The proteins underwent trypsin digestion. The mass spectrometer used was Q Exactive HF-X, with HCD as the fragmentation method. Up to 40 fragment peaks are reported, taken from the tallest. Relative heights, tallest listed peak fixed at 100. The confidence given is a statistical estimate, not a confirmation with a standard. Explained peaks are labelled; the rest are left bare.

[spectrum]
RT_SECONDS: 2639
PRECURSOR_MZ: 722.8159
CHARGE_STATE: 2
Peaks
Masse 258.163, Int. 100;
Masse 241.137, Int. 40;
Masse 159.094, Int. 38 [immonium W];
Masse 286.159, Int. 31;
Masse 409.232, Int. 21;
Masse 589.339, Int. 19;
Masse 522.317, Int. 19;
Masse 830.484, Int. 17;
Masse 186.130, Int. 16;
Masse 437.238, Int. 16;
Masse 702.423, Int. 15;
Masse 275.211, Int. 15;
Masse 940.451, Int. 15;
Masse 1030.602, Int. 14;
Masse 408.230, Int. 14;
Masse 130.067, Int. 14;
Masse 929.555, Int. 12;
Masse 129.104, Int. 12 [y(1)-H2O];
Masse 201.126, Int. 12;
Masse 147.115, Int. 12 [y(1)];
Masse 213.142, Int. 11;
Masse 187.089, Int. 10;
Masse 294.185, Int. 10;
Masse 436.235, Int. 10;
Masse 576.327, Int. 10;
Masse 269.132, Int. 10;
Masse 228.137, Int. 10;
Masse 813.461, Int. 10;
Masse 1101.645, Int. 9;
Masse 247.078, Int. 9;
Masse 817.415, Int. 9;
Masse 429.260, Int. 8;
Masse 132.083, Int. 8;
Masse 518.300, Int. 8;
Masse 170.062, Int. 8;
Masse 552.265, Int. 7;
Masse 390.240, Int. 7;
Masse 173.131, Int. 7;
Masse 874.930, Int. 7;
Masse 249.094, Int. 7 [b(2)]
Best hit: M[Oxidation]TESGFWDDNVK (low, 60%)
Measured neutral mass: 1443.617 Da